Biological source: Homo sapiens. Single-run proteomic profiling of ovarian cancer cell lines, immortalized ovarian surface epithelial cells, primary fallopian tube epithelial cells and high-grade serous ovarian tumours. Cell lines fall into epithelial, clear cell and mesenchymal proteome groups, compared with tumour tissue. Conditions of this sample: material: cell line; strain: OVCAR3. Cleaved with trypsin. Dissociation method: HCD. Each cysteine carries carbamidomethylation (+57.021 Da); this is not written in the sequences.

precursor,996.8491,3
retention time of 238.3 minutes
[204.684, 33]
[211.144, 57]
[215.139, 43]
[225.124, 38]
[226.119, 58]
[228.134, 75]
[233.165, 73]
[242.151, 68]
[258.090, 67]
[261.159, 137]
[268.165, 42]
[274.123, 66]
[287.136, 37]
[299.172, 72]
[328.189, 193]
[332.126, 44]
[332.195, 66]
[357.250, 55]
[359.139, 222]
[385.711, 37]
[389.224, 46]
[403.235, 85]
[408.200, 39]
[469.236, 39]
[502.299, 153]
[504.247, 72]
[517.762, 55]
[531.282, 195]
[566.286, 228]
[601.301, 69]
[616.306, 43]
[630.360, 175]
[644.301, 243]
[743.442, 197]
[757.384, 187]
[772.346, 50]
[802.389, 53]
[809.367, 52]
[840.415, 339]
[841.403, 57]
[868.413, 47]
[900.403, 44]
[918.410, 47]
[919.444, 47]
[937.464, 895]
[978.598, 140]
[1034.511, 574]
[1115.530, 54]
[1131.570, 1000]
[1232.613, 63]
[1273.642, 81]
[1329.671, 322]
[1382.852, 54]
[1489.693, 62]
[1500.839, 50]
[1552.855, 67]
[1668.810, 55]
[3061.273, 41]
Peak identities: 531.282 (y5) | 840.415 (y8) | 937.464 (y9) | 469.236 (y9++) | 1034.511 (y10) | 517.762 (y10++) | 1131.570 (y11) | 566.286 (y11++) | 1232.613 (y12) | 1329.671 (y13) | 1489.693 (y14) | 261.159 (b2) | 332.195 (b3) | 403.235 (b4) | 502.299 (b5) | 630.360 (b6) | 743.442 (b7) | 1273.642 (b12) | 919.444 (y9-H2O) | 233.165 (a2) | 211.144 (internal-LP) | 228.134 (internal-VQ) | 242.151 (internal-QL) | 258.090 (internal-CP) | 274.123 (internal-LC) | 299.172 (internal-AVQ) | 359.139 (internal-CPT) | 504.247 (internal-PPPPD) | 601.301 (internal-PPPPPD) | 644.301 (internal-PDGFNL)
Peptide: FLAAVQLPDGFNLLCPTPPPPPDTGPEK
Assignment confidence: 99%
Theoretical neutral mass: 2987.5103 Da
Cleavages seen: 15 of 27
Protein match: Rho guanine nucleotide exchange factor 17 (ARHGEF17, Q96PE2)
Protein positions: 1975-2002
Taxon: Homo sapiens
Neutral mass: 2987.525 Da
Residues the ladder does not order: F1-L2, P8-N12, P21-D23, T24-K28